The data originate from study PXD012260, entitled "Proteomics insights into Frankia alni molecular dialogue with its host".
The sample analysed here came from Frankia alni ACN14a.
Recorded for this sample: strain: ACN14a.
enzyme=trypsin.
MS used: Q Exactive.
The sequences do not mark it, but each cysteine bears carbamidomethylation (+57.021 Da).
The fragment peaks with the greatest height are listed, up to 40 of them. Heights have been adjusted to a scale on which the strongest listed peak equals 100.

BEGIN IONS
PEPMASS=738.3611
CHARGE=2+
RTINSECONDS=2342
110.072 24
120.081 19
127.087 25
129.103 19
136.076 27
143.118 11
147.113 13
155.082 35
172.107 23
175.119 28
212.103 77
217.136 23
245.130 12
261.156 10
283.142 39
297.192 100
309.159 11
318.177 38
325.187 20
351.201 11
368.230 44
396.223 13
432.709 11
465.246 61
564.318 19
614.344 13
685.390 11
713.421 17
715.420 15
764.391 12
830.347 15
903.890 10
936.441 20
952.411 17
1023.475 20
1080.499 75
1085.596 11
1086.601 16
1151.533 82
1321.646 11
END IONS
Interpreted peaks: 147.113 = y1, 261.156 = y3, 318.177 = y4, 465.246 = y5, 564.318 = y6, 764.391 = y8, 936.441 = y10, 1023.475 = y11, 1080.499 = y12, 1151.533 = y13, 1321.646 = y15, 155.082 = b2, 212.103 = b3, 325.187 = b4, 396.223 = b5, 129.103 = y1-H2O, 127.087 = a2, 297.192 = a4, 368.230 = a5, 120.081 = Imm-F
Peptide candidates: {"GPGLAGSGDEAVFGGGK": "99%"}
PTMs: none
Theoretical neutral mass: 1474.7052 Da
Intensity explained: 67%
Protein's organism: Frankia alni
Observed mass: 1474.708 Da
Order taken from the database: G1-P2, G8-D9, E10-A11